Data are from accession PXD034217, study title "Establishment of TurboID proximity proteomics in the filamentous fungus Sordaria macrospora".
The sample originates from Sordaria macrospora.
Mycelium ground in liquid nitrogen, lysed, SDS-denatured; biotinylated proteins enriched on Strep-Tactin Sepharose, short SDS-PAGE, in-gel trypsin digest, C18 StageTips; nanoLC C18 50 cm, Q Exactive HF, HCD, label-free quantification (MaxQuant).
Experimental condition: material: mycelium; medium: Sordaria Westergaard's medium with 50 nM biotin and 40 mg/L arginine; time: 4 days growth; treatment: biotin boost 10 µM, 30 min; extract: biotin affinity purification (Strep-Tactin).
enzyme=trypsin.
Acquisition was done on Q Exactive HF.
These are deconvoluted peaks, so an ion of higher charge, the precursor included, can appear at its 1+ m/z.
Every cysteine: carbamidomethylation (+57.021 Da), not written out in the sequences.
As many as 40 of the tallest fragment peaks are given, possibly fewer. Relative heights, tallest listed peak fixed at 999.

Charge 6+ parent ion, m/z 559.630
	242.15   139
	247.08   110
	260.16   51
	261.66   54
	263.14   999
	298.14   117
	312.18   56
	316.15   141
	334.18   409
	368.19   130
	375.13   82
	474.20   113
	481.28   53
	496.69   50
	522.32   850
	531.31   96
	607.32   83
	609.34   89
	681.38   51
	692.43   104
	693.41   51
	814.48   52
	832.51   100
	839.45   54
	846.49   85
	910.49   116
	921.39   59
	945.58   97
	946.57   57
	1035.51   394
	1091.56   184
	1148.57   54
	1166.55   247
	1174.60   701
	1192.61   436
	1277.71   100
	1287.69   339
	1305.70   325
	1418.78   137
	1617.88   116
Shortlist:
1. LQVEHPTTEMVSGVNLPAAQLQVAM(ox)GIPLHR (90%)
Calculated mass: 3351.7432 Da
Intensity explained: 34%
Backbone bonds with an ion: 10 of 30
Source protein: Biotin carboxylase (SMACR_09567, A0A8S8ZG96)
Organism: Sordaria macrospora
Stretches of unproven order: L1-Q2, V3-H5, P6-E9, V11-L16, P17-V23, G26-I27, P28-L29, H30-R31
Annotated peaks:
	242.15   139 (b2)
	247.08   110 (?)
	260.16   51 (?)
	261.66   54 (y4^2)
	263.14   999 (?)
	298.14   117 (?)
	312.18   56 (y2)
	316.15   141 (?)
	334.18   409 (?)
	368.19   130 (int PAAQ)
	375.13   82 (?)
	474.20   113 (?)
	481.28   53 (int PAAQL)
	496.69   50 (?)
	522.32   850 (y4)
	531.31   96 (?)
	607.32   83 (b5)
	609.34   89 (int PAAQLQ)
	681.38   51 (y12-17^2)
	692.43   104 (y6)
	693.41   51 (?)
	814.48   52 (?)
	832.51   100 (?)
	839.45   54 (y7)
	846.49   85 (?)
	910.49   116 (y8)
	921.39   59 (?)
	945.58   97 (?)
	946.57   57 (?)
	1035.51   394 (b9)
	1091.56   184 (?)
	1148.57   54 (?)
	1166.55   247 (b10)
	1174.60   701 (?)
	1192.61   436 (?)
	1277.71   100 (?)
	1287.69   339 (?)
	1305.70   325 (?)
	1418.78   137 (?)
	1617.88   116 (y15)